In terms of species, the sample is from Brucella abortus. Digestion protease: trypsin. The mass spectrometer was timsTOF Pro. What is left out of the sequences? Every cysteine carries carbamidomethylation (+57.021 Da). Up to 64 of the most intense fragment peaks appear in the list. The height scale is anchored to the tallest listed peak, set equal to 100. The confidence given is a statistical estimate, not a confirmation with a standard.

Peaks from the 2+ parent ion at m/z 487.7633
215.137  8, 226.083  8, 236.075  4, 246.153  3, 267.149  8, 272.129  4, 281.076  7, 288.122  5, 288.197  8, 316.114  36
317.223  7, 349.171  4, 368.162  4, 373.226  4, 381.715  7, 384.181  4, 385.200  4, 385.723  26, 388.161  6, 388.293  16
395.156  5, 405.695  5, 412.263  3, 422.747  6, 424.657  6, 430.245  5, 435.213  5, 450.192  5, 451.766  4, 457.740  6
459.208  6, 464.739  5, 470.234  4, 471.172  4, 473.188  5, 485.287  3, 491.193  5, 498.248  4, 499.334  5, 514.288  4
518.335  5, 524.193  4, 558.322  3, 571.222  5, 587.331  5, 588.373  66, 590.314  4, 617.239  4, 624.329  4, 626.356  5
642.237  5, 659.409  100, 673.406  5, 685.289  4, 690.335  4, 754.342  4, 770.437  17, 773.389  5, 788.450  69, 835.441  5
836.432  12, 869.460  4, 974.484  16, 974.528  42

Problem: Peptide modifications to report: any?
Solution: No modifications to list.

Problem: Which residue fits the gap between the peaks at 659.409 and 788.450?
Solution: Subtraction gives 129.041, which matches the residue mass of glutamate (E) (129.043).

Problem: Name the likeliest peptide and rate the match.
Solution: DAEAAELKK
Est. probability: 99%
Not ruled out: none found

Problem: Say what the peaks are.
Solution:
288.12	a3
316.11	b3
385.72	y7-H2O 2+
388.29	y3
430.25	y8 2+
588.37	y5
659.41	y6
770.44	y7-H2O
788.45	y7

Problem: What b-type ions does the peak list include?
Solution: b3.